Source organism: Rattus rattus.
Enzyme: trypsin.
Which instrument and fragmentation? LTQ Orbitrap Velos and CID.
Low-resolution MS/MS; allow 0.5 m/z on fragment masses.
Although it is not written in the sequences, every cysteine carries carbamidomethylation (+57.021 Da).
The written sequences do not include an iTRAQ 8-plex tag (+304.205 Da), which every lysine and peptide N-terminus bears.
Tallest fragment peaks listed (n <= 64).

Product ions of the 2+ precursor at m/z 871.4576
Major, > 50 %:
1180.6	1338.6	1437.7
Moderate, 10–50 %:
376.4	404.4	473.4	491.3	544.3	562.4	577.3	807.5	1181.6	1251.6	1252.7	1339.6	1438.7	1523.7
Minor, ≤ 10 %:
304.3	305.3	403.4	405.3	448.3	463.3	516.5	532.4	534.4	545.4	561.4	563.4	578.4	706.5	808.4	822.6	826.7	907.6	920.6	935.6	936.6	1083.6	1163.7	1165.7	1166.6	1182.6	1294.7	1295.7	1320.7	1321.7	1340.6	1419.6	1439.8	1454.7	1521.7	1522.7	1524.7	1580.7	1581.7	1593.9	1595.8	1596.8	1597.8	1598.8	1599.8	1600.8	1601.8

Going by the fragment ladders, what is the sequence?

The precursor has m/z 871.4576 and charge 2+, which gives a neutral mass of 1740.901 Da.

y ladder, starting at 19.018 for water plus a proton, read from the C-terminus:
y? 448.3: +429.3 = a stretch of undetermined residues
y? 577.3: +129.0 = E
y? 706.5: +129.2 = E
y? 807.5: +101.0 = T
y? 920.6: +113.1 = L/I
y? 1083.6: +163.0 = Y
y? 1180.6: +97.0 = P
y? 1251.6: +71.0 = A
y? 1338.6: +87.0 = S
From the final y ion to the whole peptide (MH+): 403.3 = V with the terminal +304.21

The b-ion series, read from the N-terminus, with a start of 1.007 (one proton):
b1 404.4: +403.4 = V with the terminal +304.21
b2 491.3: +86.9 = S
b3 562.4: +71.1 = A
b5 822.6: +260.2 = a gap consistent with E + M, or F + L/I, or L/I + M(+15.99), or P + Y
b6 935.6: +113.0 = L/I
b8 1165.7: +230.1 = a gap consistent with D + D, or E + T, or M + V
b9 1294.7: +129.0 = E
b10 1454.7: +160.0 = C(+57.02)
(MH+ - H2O) less the final b ion: 269.2 = a gap consistent with L/I + R

The steps fix VSAPYLTEEC[269.2], where a mass stands for residues that they leave open. Any L could be I.

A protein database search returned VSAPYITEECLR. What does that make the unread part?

The gap of 269.2 is LR, calculated 269.185.
Whole peptide: calculated 1740.902 Da, measured 1740.901.

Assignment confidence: almost certain, 99%
Peak annotations:
m/z 376.4: a1
m/z 404.4: b1
m/z 405.3: b1 13C
m/z 448.3: y3
m/z 463.3: a2
m/z 473.4: b2-H2O
m/z 491.3: b2
m/z 534.4: a3
m/z 544.3: b3-H2O
m/z 562.4: b3
m/z 563.4: b3 13C
m/z 577.3: y4
m/z 578.4: y4 13C
m/z 706.5: y5
m/z 807.5: y6
m/z 808.4: y6 13C
m/z 822.6: b5
m/z 907.6: a6
m/z 920.6: y7
m/z 935.6: b6
m/z 936.6: b6 13C
m/z 1083.6: y8
m/z 1163.7: y9-NH3
m/z 1165.7: b8
m/z 1166.6: b8 13C
m/z 1180.6: y9
m/z 1181.6: y9 13C
m/z 1251.6: y10
m/z 1252.7: y10 13C
m/z 1294.7: b9
m/z 1295.7: b9 13C
m/z 1320.7: y11-H2O
m/z 1338.6: y11
m/z 1339.6: y11 13C
m/z 1454.7: b10